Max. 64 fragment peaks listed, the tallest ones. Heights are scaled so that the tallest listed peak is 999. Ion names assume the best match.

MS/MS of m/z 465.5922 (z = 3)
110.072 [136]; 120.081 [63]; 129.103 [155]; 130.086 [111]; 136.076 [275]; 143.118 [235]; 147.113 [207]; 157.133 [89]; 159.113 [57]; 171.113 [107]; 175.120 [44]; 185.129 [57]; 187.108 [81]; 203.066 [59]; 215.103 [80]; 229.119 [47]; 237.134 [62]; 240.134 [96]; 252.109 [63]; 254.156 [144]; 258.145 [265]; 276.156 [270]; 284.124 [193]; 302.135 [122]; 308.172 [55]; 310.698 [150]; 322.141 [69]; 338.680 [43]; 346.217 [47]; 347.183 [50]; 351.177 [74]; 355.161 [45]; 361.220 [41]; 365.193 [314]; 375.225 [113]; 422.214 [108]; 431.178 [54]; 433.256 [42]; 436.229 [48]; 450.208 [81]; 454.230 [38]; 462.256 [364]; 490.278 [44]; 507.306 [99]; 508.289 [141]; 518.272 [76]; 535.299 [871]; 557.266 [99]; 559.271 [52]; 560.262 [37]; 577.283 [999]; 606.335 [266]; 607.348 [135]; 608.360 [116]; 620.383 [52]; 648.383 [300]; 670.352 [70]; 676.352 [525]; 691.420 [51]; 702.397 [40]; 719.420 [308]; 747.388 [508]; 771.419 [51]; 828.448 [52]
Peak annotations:
y1: 147.113
y2: 276.156
y3: 375.225
y4: 462.256
y5: 577.283
y6: 676.352
y6²⁺: 338.680
y7: 747.388
b3: 365.193
b5: 535.299
b6: 648.383
b7: 719.420
y1-H2O: 129.103
y1-NH3: 130.086
y2-H2O: 258.145
y5-H2O: 559.271
y5-NH3: 560.262
b3-H2O: 347.183
b5-NH3: 518.272
b7-NH3: 702.397
a5: 507.306
internal VA-CO: 143.118
internal AI-CO: 157.133
internal SV-CO: 159.113
internal VA: 171.113
internal AI: 185.129
internal SV: 187.108
internal DS: 203.066
internal VD: 215.103
internal VE: 229.119
internal HV: 237.134
internal NH: 252.109
internal VDS-H2O: 284.124
internal VDS: 302.135
internal HVA: 308.172
internal NHV: 351.177
internal NHVA: 422.214
internal DSVE: 431.178
imm(H): 110.072
Matches:
1. LNHVAIAVDSVEK (confidence 99%)
Formula: C61H103N17O20 | Calculated monoisotopic mass: 1393.7565 Da | Precursor error: -1.3 ppm | Cleavages seen: 9 of 12 | Source protein: Methylmalonyl-CoA epimerase (mce, A0ABX6EIK7) | Protein positions: 5-17 | Precursor neutral mass: 1393.755 Da

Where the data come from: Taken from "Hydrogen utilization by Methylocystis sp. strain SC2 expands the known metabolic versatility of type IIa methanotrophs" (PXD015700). The sample originates from Methylocystis hydrogenophila. Conditions of this sample: strain: SC2; material: cells. Digestion: trypsin. Measured on Q Exactive.